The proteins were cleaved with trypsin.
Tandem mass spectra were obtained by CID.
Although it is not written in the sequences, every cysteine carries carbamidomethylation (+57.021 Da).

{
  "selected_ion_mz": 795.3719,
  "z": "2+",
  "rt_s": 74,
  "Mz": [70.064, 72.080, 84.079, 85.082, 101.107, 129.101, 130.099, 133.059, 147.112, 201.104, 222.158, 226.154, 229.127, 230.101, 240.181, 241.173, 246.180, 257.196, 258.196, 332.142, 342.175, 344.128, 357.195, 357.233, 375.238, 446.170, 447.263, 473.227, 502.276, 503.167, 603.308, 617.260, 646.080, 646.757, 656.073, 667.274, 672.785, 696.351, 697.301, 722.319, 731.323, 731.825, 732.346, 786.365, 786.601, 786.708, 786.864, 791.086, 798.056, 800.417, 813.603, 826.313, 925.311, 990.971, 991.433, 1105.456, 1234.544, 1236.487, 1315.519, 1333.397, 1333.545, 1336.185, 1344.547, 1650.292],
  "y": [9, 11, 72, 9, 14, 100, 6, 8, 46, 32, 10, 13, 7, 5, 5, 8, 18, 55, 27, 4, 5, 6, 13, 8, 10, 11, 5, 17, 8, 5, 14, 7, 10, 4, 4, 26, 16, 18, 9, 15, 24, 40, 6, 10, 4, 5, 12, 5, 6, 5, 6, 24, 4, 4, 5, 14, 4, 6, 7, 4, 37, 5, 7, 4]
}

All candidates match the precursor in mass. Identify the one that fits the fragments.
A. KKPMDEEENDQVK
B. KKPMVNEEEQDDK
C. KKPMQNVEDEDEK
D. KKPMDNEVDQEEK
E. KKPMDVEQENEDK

Selected: A, KKPMDEEENDQVK. Counting the matched b and y ions gives 13 for A, 8 for B, 8 for C, 8 for D and 8 for E.

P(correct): 99%
Fragment annotation: 147.112 (y1 +K), 246.180 (y2 +V), 603.308 (y5 +NDQ), 732.346 (y6 +E), 1105.456 (y9 +DEE), 1236.487 (y10 +M), 1333.545 (y11 +P), 667.274 (y11++), 731.323 (y12++ +K), 257.196 (b2 +KK), 1344.547 (b11), 672.785 (b11++), 722.319 (b12++ +V), 129.101 (y1-H2O), 1315.519 (y11-H2O), 101.107 (a1), 786.365 (parent-H2O++), 786.864 (parent-NH3++), 357.195 (internal KPM), 70.064 (P immonium), 72.080 (V immonium), 84.079 (K-NH3 immonium), 85.082 (K-NH3 immonium 13C), 731.825 (y12++ 13C)